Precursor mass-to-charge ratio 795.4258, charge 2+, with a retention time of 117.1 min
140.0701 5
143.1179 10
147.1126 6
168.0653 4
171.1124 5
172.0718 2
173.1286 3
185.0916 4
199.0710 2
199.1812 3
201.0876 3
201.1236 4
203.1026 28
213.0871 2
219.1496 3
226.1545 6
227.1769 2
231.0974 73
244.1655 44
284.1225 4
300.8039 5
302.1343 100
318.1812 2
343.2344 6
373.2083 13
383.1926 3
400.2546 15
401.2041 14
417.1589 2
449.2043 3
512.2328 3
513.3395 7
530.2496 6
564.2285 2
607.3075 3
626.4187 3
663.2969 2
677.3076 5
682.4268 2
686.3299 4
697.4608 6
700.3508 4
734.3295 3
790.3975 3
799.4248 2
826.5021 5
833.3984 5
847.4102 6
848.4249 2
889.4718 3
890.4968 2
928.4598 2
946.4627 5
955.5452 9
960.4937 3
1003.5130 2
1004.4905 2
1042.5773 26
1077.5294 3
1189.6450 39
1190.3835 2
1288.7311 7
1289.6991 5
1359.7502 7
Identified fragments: int AV-28 143.12, y1 147.11, int AV 171.11, int LI-28 199.18, int EA 201.09, a2 203.10, b2-18 213.09, y2-18 226.15, int LI 227.18, b2 231.10, y2 244.17, b3-18 284.12, b3 302.13, int AVF 318.18, y3 343.23, a4 373.21, b4-18 383.19, y4 400.25, b4 401.20, int SEEA 417.16, y5 513.34, y6 626.42, y7 697.46, y8 826.50, y9 955.55, y10 1042.58, y11 1189.65, y13 1359.75
Best match: TEAVFSEEALIGVPK
Probability correct: 0.99
Monoisotopic mass: 1588.8348 Da
Precursor mass error: +1.4 ppm
Explained intensity: 78%
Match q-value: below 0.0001
Observed mass: 1588.837 Da
Order not fixed by the main ion series: T1-E2

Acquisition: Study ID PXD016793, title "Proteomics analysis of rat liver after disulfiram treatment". Biological source: Rattus norvegicus. Conditions of this sample: strain: Sprague-Dawley; material: liver; treatment: none (standard diet alone); dose: 0 mg/kg body weight; medium: standard diet; time: 12 weeks. Protease: trypsin. Instrument used: Q Exactive. Fragmentation used: HCD.